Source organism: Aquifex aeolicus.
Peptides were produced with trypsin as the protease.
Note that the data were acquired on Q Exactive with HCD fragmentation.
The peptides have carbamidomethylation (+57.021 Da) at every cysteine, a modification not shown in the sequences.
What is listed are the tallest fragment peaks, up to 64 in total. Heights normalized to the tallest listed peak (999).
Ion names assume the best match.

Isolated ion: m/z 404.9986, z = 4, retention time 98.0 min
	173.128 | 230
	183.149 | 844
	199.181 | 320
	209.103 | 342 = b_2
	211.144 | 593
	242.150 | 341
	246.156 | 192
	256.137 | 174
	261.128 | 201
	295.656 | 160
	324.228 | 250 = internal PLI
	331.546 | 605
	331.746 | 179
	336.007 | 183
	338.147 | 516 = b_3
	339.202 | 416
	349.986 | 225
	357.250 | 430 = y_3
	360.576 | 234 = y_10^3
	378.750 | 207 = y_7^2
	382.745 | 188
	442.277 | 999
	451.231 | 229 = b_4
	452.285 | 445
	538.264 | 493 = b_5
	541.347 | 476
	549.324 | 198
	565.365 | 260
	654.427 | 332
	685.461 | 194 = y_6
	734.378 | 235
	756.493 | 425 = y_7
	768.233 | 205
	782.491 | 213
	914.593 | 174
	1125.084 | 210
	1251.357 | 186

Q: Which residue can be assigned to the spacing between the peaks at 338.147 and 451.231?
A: Gap of 113.084 observed, consistent with residue mass 113.084 for leucine or isoleucine (L/I).

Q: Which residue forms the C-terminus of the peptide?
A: Residue: lysine (K).

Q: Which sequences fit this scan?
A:
1) AHELSPLIASLKPIK, 99%